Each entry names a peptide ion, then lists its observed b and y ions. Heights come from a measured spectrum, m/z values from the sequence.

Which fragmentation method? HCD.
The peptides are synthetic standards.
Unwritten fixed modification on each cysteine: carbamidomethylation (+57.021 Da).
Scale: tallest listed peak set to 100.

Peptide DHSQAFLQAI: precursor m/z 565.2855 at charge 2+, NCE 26
132.102 54 y1
203.139 54 y2
400.190 34 b7²⁺
539.221 27 b5
686.289 100 b6
799.373 62 b7
927.432 63 b8
998.469 42 b9

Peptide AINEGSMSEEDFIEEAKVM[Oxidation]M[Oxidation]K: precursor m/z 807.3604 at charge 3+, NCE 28
147.113 14 y1
185.128 70 b2
294.148 13 y2
299.171 47 b3
428.214 18 b4
441.184 31 y3
540.252 26 y4
668.347 24 y5
686.828 11 y11²⁺
739.384 24 y6
751.349 16 y12²⁺
815.871 17 y13²⁺
859.387 61 y14²⁺
868.427 25 y7
924.907 29 y15²⁺
968.423 42 y16²⁺
996.934 100 y17²⁺
1061.455 29 y18²⁺
1118.476 34 y19²⁺
1372.649 13 y11
1501.691 8 y12

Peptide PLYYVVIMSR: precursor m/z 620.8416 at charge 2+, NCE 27
175.119 2 y1
211.144 59 b2
262.151 4 y2
374.207 29 b3
393.191 8 y3
506.276 15 y4
515.773 1 y8²⁺
537.271 16 b4
605.344 37 y5
636.339 11 b5
704.412 36 y6
735.408 5 b6
848.492 2 b7
867.476 58 y7
1030.539 100 y8
1143.623 20 y9